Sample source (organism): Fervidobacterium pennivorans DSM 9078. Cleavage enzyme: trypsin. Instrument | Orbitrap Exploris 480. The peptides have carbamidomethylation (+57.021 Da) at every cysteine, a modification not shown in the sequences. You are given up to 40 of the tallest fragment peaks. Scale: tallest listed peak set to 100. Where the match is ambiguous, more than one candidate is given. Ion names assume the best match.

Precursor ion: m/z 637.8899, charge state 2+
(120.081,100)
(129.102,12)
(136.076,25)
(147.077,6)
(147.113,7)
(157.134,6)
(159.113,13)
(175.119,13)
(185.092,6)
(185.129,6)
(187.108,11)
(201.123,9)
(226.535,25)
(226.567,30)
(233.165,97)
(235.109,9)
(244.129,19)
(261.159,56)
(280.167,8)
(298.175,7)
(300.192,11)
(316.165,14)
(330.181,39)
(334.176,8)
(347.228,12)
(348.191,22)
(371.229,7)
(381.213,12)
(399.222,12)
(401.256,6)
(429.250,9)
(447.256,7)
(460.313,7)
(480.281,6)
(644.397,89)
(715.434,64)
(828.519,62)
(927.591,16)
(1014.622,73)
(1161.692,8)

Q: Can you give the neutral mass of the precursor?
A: Evaluating 2 × (m/z − 1.00728) gives 1273.765 Da.

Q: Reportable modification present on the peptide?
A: No, there is none to report.

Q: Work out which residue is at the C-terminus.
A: Lysine, i.e. K.

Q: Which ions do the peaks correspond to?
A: y1 (147.113); y3 (347.228); y4 (460.313); y6 (644.397); y7 (715.434); y8 (828.519); y9 (927.591); y10 (1014.622); y11 (1161.692); b2 (261.159); b3 (348.191); b4 (447.256); y1-H2O (129.102); b3-H2O (330.181); b4-H2O (429.250); a2 (233.165); LA-CO internal (157.134); SV-CO internal (159.113); PS internal (185.092); LA internal (185.129); SV internal (187.108); SL internal (201.123); FS internal (235.109); PSL-H2O internal (280.167); PSL internal (298.175); SVL internal (300.192); FSV-H2O internal (316.165); FSV internal (334.176); SVLA internal (371.229); PSLT internal (399.222); imm(F) (120.081)

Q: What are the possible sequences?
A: IFSVLAPSLTVK 0.99